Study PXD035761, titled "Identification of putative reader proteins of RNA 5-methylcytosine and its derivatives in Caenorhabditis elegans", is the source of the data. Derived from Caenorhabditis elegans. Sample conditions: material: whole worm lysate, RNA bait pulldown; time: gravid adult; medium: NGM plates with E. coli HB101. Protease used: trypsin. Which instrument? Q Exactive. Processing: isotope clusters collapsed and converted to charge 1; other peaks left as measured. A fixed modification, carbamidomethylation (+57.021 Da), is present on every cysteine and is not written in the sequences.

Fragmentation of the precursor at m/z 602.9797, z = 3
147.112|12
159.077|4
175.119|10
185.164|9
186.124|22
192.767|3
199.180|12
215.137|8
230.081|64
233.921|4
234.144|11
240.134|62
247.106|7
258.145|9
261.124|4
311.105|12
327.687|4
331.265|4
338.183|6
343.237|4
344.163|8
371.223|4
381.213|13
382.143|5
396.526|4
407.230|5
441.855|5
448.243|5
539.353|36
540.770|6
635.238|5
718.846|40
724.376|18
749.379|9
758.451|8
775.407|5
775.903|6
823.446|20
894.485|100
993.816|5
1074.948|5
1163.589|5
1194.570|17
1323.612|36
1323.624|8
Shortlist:
  GTVLIENADELRN[Deamidated]FSK - 0.90
  GTVLIEN[Deamidated]ADELRNFSK - 0.05
Modifications: deamidation on N13 | Elemental formula: C78H127N21O28 | Calculated monoisotopic mass: 1805.9159 Da | Error: +0.7 ppm | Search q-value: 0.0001 | Organism: Caenorhabditis elegans | Neutral mass: 1805.917 Da | Stretches of unproven order: G1-T2, A8-N13
Assignments, assuming the first:
147.11: y1
159.08: b2
234.14: y2
240.13: b3-H2O
258.15: b3
371.22: b4
381.21: y3
540.77: y9++
718.85: y12++
775.41: y13++
775.90: y13++ M+1
1194.57: y10
1323.61: y11